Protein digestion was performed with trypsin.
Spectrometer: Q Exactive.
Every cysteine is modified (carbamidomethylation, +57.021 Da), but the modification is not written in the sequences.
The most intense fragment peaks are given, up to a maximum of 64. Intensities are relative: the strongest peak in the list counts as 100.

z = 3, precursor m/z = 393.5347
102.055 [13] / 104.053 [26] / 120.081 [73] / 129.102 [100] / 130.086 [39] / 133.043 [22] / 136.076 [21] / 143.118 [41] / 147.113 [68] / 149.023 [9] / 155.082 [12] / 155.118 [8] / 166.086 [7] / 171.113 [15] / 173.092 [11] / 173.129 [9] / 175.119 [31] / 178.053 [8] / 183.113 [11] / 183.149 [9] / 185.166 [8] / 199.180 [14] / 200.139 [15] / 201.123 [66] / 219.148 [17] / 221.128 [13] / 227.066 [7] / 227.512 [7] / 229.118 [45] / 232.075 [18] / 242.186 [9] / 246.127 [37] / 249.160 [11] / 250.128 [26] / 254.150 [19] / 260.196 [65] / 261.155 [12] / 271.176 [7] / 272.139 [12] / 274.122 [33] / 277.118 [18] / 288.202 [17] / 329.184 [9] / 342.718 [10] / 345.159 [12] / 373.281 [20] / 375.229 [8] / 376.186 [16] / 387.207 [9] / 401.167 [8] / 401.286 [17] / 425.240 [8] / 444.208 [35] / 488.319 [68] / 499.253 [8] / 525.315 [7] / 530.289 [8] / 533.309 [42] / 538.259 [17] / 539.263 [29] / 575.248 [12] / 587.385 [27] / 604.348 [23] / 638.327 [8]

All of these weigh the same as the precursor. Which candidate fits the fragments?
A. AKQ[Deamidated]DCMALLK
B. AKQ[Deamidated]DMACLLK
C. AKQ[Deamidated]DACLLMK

Candidate B. Matched b and y ions: 6 for A, 9 for B and 4 for C.

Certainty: 98%
Peak labels: 104.053 imm(M), 129.102 y1-H2O, 130.086 y1-NH3, 133.043 imm(C(cam)), 147.113 y1, 183.113 b2-NH3, 200.139 b2, 242.186 y2-H2O, 260.196 y2, 329.184 b3, 345.159 internal ACL, 373.281 y3, 387.207 internal CLL, 444.208 b4, 533.309 y4, 575.248 b5, 604.348 y5